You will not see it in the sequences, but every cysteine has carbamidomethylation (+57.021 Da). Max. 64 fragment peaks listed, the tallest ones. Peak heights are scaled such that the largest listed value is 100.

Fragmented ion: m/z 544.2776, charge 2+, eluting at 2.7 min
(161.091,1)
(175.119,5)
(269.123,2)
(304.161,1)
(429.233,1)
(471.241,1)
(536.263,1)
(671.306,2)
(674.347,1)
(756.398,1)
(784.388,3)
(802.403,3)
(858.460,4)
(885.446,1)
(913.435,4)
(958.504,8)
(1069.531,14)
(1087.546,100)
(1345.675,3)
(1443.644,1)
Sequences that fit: {"ERQEQLER": "99%"}
Modified residues: none
Elemental formula: C43H74N16O17
Theoretical neutral mass: 1086.5418 Da
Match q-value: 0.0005
Precursor neutral mass: 1086.541 Da
Residues whose order the peaks leave open: E4-Q5
Ion assignments:
(161.091,1) [none]
(175.119,5) [y1]
(269.123,2) [b2-NH3]
(304.161,1) [y2]
(429.233,1) [none]
(471.241,1) [y7-NH3^2+]
(536.263,1) [none]
(671.306,2) [b5]
(674.347,1) [y5]
(756.398,1) [a6]
(784.388,3) [b6]
(802.403,3) [y6]
(858.460,4) [none]
(885.446,1) [a7]
(913.435,4) [b7]
(958.504,8) [y7]
(1069.531,14) [none]
(1087.546,100) [precursor]
(1345.675,3) [none]
(1443.644,1) [none]

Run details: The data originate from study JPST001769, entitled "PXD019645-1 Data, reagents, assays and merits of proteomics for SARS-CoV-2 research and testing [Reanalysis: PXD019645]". The protein sample was treated with trypsin for digestion. Spectra from Orbitrap Fusion Lumos.